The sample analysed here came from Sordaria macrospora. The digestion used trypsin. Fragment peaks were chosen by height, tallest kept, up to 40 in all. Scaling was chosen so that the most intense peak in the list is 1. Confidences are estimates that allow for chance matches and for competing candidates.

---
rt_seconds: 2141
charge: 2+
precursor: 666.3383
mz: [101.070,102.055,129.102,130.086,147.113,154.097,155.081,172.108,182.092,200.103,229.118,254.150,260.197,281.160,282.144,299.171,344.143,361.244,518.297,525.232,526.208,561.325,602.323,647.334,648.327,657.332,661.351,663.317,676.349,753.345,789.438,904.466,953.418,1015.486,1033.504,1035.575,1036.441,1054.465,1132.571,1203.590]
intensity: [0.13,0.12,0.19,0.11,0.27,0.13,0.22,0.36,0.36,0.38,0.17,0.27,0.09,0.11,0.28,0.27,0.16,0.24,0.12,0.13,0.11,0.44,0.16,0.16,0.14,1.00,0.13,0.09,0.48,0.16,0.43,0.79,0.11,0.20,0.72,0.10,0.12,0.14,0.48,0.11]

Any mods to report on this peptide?
No, none.

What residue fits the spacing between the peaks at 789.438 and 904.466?
The distance between the peaks is 115.028, which fits the residue mass of aspartate (D), 115.027.

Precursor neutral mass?
Subtract 1.00728 from the m/z and multiply the result by 2: 1330.662 Da.

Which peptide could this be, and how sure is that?
QAVEDLDAETIK (prob. 99%)

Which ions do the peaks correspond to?
y1 = 147.113, y2 = 260.197, y3 = 361.244, y5 = 561.325, y6 = 676.349, y7 = 789.438, y8 = 904.466, y9 = 1033.504, y10 = 1132.571, b2 = 200.103, b3 = 299.171, y1-H2O = 129.102, y1-NH3 = 130.086, y9-H2O = 1015.486, b2-H2O = 182.092, b3-H2O = 281.160, b3-NH3 = 282.144, b5-H2O = 525.232, b5-NH3 = 526.208, b7-H2O = 753.345, b9-H2O = 953.418, b10-H2O = 1054.465, a1 = 101.070, a2 = 172.108, precursor-H2O 2+ = 657.332, internal VE = 229.118, internal VED = 344.143, immonium E = 102.055

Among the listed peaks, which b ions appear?
b2 and b3.